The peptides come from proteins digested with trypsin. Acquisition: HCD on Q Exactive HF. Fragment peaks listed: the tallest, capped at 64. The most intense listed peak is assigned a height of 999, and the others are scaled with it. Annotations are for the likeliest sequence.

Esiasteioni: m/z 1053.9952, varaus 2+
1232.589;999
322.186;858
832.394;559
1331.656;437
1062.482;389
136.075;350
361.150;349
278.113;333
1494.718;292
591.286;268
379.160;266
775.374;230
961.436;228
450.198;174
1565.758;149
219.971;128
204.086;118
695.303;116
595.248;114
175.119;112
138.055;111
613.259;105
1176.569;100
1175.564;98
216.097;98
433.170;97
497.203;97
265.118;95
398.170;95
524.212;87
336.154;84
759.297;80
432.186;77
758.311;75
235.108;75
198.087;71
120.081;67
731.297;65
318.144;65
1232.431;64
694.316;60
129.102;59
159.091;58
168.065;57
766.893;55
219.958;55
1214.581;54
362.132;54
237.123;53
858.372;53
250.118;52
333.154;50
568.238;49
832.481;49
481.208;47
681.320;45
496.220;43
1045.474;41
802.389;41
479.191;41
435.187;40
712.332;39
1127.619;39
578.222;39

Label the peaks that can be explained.
y1 +R 175.12
y2 +F 322.19
y5 +PGD 591.29
y7 +PS 775.37
y8 +G 832.39
y9 +E 961.44
y10 +T 1062.48
y11 +L 1175.56
y12 +G 1232.59
y13 +V 1331.66
y14 +Y 1494.72
y15 +A 1565.76
b2 +YN 278.11
b3 +T 379.16
b5 +YA 613.26
y12-H2O 1214.58
b3-H2O 361.15
b3-NH3 362.13
b4-H2O 524.21
b5-H2O 595.25
b6-H2O 758.31
b6-NH3 759.30
b7-NH3 858.37
a2 250.12
parent-NH3²⁺ 1045.47
internal NT-H2O 198.09
internal NT 216.10
internal YA 235.11
internal TY-CO 237.12
internal TY 265.12
internal TYA-H2O 318.14
internal TYA 336.15
internal YAY 398.17
internal NTYA 450.20
imm. F 120.08
imm. Y 136.08
y11 isotope 1176.57

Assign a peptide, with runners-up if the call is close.
YNTYAYVGLTEGPSPGDFR (prob. 99%)

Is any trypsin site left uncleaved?
Count: 0.

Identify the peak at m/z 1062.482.
It is y10 at m/z 1062.482: the last 10 residues (TEGPSPGDFR), charge 1+.

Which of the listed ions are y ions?
y1, y2, y5, y7, y8, y9, y10, y11, y12, y13, y14 and y15.

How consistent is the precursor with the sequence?
The calculated m/z comes out at 1053.9920, for an error of +3.0 ppm.